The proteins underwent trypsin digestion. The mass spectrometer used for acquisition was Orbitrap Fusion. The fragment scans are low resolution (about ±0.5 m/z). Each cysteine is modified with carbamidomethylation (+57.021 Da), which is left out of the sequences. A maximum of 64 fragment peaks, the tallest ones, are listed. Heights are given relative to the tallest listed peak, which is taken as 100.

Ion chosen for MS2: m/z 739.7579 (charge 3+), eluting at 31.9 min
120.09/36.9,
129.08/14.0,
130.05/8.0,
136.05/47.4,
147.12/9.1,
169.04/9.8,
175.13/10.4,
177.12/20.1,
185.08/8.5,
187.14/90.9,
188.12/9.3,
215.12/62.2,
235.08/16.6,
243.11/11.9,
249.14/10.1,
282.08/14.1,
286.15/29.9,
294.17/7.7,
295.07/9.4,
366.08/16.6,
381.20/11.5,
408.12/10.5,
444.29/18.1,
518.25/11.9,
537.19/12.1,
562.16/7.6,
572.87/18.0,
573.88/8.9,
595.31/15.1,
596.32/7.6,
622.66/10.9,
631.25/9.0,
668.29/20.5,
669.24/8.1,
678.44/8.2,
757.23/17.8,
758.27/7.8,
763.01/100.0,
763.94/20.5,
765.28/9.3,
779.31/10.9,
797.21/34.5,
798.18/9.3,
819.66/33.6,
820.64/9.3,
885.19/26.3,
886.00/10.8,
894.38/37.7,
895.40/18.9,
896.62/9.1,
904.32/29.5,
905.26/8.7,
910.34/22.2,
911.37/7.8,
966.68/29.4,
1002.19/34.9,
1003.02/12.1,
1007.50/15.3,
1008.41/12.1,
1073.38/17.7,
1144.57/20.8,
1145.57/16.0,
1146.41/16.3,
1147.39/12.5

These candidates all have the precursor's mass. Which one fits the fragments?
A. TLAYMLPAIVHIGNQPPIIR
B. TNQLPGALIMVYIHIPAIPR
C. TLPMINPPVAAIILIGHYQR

TLAYMLPAIVHIGNQPPIIR (A). Series b and y, matched ions: 16 for A, 1 for B and 4 for C.

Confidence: very strong
Fragment assignments:
| m/z | ion |
|---|---|
| 763.01 | y14^2 |
| 187.14 | a2 |
| 215.12 | b2 |
| 136.05 | immonium Y |
| 894.38 | y8 |
| 1002.19 | y18^2 |
| 819.66 | y15^2 |
| 286.15 | b3 |
| 966.68 | y17^2 |
| 885.19 | y16^2 |
| 1144.57 | y10 |
| 895.40 | y8 iso1 |
| 572.87 | y10^2 |
| 1073.38 | b10 |
| 1145.57 | y10 iso1 |
| 1007.50 | y9 |
| 595.31 | y5 |
| 1008.41 | y9 iso1 |
| 537.19 | b10^2 |
| 622.66 | y11^2 |
| 175.13 | y1 |
| 596.32 | y5 iso1 |
| 562.16 | b5-H2O |